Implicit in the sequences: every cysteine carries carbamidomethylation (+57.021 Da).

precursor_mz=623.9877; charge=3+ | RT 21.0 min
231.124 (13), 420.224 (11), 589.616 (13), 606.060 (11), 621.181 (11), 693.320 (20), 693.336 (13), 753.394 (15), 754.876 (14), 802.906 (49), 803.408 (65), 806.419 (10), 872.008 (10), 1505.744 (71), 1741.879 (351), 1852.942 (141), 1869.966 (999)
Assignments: 420.224 -> y4 | 693.320 -> y7 | 802.906 -> y15++ | 803.408 -> y15++ isotope | 806.419 -> y8 | 1505.744 -> y14 | 1741.879 -> y16 | 1869.966 -> parent
Interpretation: KHVEEAVRDLSGEASSR
Match confidence: fairly confident
Modified residues: none; Formula: C76H128N26O29; Mass error: +3.9 ppm; Share of listed intensity explained: 87%; Bond coverage: 6 of 16; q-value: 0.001; Observed mass: 1868.941 Da; Order taken from the database: E4-D9, S11-E13, A14-R17

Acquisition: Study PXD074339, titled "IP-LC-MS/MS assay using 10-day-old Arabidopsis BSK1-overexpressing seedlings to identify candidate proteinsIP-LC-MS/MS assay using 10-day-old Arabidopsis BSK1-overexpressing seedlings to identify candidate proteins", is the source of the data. The biological material was derived from Arabidopsis thaliana. Conditions of this sample: material: seedlings; time: 10 days; extract: anti-GFP immunoprecipitation. Enzyme: trypsin. Fragmentation was carried out by CID, with timsTOF Pro as the instrument.